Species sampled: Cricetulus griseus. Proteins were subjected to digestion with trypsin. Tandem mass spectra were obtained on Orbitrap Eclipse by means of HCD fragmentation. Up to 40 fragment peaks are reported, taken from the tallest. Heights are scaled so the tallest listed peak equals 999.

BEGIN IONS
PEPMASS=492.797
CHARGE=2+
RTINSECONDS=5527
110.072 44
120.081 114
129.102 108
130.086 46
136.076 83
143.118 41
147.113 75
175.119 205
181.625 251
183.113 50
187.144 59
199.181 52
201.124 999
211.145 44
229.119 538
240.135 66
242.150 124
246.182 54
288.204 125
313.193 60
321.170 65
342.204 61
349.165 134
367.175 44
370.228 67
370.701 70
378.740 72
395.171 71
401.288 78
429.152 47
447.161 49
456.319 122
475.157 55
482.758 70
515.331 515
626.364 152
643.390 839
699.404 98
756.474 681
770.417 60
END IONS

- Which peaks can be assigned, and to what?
  175.119 y1 +R, 288.204 y2 +L, 401.288 y3 +L, 515.331 y4 +N, 643.390 y5 +Q, 756.474 y6 +L, 378.740 y6++, 229.119 b2 +DL, 342.204 b3 +L, 626.364 y5-NH3, 370.228 y6-NH3++, 201.124 a2, 242.150 int(LQ)

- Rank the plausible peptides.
  DLLQNLLR (firm)

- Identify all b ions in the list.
  b2 and b3.

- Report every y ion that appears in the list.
  y1, y2, y3, y4, y5 and y6.

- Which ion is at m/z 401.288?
  Ion: y3. m/z: 401.288. Corresponds to the last 3 residues (LLR), charge 1+.

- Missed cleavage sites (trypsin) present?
  There are none.